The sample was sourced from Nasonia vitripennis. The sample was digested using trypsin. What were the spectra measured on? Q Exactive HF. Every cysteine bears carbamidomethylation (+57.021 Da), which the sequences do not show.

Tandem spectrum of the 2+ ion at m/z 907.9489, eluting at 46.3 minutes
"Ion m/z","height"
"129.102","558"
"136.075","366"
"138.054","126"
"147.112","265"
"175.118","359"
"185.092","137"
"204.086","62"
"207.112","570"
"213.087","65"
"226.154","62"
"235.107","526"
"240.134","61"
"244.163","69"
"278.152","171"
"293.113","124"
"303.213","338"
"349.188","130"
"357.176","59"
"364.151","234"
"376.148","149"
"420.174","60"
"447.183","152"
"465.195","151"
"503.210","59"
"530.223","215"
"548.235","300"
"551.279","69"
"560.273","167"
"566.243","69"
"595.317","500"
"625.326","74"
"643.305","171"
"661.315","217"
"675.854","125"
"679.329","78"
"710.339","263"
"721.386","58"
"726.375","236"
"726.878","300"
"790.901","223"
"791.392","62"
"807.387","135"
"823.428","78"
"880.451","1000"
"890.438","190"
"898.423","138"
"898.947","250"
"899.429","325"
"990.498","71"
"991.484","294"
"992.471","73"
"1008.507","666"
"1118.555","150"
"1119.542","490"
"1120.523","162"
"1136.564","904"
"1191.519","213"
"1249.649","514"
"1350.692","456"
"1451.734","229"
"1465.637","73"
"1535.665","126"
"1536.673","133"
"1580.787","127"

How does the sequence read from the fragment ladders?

The 2+ precursor at m/z 907.9489 corresponds to a neutral mass of 1813.883 Da.

The y series goes from the C-terminus, and its starting value is water plus a proton (19.018):
y1 175.118: +156.100 = R
y2 303.213: +128.095 = K
y4 595.317: +292.104 = tentatively E + Y, order unknown
y5 710.339: +115.022 = D
y6 823.428: +113.089 = L/I
y7 880.451: +57.023 = G
y8 1008.507: +128.056 = Q
y9 1136.564: +128.057 = Q
y10 1249.649: +113.085 = L/I
y11 1350.692: +101.043 = T
y12 1451.734: +101.042 = T
y13 1580.787: +129.053 = E
Gap between the last y ion and the whole peptide (MH+): 234.10 = tentatively A + Y, or F + S, or H + P, order unknown

Start at 1.007 (a proton) and follow the b series from the N-terminus:
b2 235.107: +234.100 = tentatively A + Y, or F + S, or H + P, order unknown
b3 364.151: +129.044 = E
b4 465.195: +101.044 = T
b5 566.243: +101.048 = T
b6 679.329: +113.086 = L/I
b7 807.387: +128.058 = Q
b9 992.471: +185.084 = tentatively A + N, or G + Q, order unknown

Result: [234.100 Da]ETTLQQGLD[292.104 Da]KR, incomplete where a mass is shown. Each L may be isoleucine.

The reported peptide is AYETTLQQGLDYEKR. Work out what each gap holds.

234.100 = AY (calculated 234.100)
292.104 = YE (calculated 292.106)
Peptide mass: 1813.885 Da (calculated).

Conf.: 0.99
Explained peaks:
Y immonium 136.08
y1 175.12
a2 207.11
b2 235.11
internal YE 293.11
y2 303.21
b3 364.15
b4-H2O 447.18
b4 465.20
b5-H2O 548.24
y9-NH3++ 560.27
b5 566.24
y4 595.32
y10++ 625.33
b6-H2O 661.32
y11++ 675.85
b6 679.33
y5 710.34
y12++ 726.38
y12++ M+1 726.88
y13++ 790.90
b7 807.39
y6 823.43
y7 880.45
precursor-H2O++ 898.95
precursor-NH3++ 899.43
y8-H2O 990.50
y8-NH3 991.48
b9 992.47
y8 1008.51
y9-H2O 1118.56
y9-NH3 1119.54
y9 1136.56
y10 1249.65
y11 1350.69
y12 1451.73
y13 1580.79